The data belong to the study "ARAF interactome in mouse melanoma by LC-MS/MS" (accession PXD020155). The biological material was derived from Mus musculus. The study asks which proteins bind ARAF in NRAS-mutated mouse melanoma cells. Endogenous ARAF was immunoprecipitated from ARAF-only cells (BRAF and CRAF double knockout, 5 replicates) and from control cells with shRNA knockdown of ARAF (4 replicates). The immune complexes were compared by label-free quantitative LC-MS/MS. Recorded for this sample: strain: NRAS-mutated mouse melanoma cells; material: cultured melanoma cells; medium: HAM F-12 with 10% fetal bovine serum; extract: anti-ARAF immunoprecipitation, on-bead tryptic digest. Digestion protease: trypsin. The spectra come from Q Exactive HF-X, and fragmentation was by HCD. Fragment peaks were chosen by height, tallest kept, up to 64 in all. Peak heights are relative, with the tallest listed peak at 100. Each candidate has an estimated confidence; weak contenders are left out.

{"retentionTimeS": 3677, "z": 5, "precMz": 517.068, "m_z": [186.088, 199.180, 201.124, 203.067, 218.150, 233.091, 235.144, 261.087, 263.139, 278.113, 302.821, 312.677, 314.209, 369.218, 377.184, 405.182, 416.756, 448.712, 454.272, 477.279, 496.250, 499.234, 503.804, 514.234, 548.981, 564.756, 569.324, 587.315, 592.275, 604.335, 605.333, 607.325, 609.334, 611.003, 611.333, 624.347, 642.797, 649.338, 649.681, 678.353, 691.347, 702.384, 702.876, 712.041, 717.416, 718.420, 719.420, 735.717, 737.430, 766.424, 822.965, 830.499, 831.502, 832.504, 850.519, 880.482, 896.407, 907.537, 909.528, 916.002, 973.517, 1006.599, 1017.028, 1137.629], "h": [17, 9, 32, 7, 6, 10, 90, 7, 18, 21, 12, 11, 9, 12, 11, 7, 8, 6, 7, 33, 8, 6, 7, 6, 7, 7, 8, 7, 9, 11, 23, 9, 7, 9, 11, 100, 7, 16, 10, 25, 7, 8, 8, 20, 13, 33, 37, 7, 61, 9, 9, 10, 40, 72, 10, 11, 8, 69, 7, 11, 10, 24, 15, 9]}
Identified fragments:
- y4, 477.279
- y5, 624.347
- y5++, 312.677
- y6, 737.430
- y6++, 369.218
- y7, 850.519
- y8, 907.537
- y8++, 454.272
- y9, 1006.599
- y9++, 503.804
- y10, 1137.629
- y10++, 569.324
- y12++, 702.384
- y13++, 766.424
- y14++, 822.965
- y14+++, 548.981
- y15++, 880.482
- y15+++, 587.315
- y16++, 916.002
- y16+++, 611.003
- y17++, 973.517
- y17+++, 649.338
- y18++, 1017.028
- y18+++, 678.353
- y19+++, 712.041
- y20+++, 735.717
- b2, 263.139
- b3, 377.184
- y5-NH3, 607.325
- y6-H2O, 719.420
- y7-H2O, 832.504
- y7-H2O++, 416.756
- a2, 235.144
- NA internal, 186.088
- SD internal, 203.067
- YN internal, 278.113
- y16+++ 13C, 611.333
Ranked matches:
- VYNATSDADLKEHMVGIIFSRSK 0.99
Modified residues: none; Theoretical neutral mass: 2580.3006 Da; Explained intensity: 72%; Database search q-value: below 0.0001; Precursor neutral mass: 2580.304 Da